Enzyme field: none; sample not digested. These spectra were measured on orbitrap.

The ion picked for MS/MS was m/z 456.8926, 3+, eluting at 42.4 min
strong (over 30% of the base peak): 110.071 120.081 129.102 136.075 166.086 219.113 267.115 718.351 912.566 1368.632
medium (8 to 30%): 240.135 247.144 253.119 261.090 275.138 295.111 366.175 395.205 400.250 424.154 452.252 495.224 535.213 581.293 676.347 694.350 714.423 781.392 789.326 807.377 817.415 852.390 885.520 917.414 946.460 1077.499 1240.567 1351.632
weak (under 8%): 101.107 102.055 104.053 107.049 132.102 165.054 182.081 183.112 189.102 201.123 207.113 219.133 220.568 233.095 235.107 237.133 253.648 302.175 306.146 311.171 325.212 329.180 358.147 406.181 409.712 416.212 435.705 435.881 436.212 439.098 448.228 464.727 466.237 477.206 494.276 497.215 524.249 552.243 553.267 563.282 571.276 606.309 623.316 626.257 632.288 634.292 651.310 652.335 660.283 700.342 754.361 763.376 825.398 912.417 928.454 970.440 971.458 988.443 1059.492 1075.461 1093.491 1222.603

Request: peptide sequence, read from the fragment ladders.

Converting the precursor at m/z 456.8926 (3+) to neutral mass gives 1367.656 Da.

Start at 19.018 (water plus a proton) and follow the y series from the C-terminus:
y1 166.086: +147.068 = F
y2 253.119: +87.033 = S
y4 452.252: +199.133 = perhaps A + K (order unknown)
y5 581.293: +129.041 = E
y6 718.351: +137.058 = H
y7 817.415: +99.064 = V
y8 946.460: +129.045 = E
y9 1077.499: +131.039 = M
y10 1240.567: +163.068 = Y
Whole peptide (MH+) minus the last y ion: 128.10 = K

The b-ion series, read from the N-terminus, with a start of 1.007 (one proton):
b 552.243: +551.236 = residues not identified by this step
b 651.310: +99.067 = V
b 917.414: +266.104 = perhaps E + H (order unknown)

Putting the steps together: KYMEVHE[199.133 Da]SF. This is not a full sequence.

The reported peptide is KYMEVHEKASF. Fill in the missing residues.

The gap of 199.133 is KA, calculated 199.132.
Total: 1367.654 Da calculated, 1367.656 Da from the precursor.

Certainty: almost certain
Explained peaks:
166.086: y1
253.119: y2
452.252: y4
581.293: y5
718.351: y6
817.415: y7
946.460: y8
1077.499: y9
1240.567: y10
552.243: b4
651.310: b5
917.414: b7
235.107: y2-H2O
306.146: y3-H2O
563.282: y5-H2O
700.342: y6-H2O
928.454: y8-H2O
464.727: y8-H2O++
1059.492: y9-H2O
275.138: b2-NH3
406.181: b3-NH3
535.213: b4-NH3
634.292: b5-NH3
101.107: a1
395.205: a3
524.249: a4
233.095: int(ME-CO)
237.133: int(VH)
261.090: int(ME)
267.115: int(YM-CO)
295.111: int(YM)
311.171: int(EKA-H2O)
329.180: int(EKA)
366.175: int(EVH)
416.212: int(EKAS)
424.154: int(YME)
466.237: int(HEKA)
497.215: int(MEVH)
102.055: imm. E
104.053: imm. M
110.071: imm. H
120.081: imm. F
136.075: imm. Y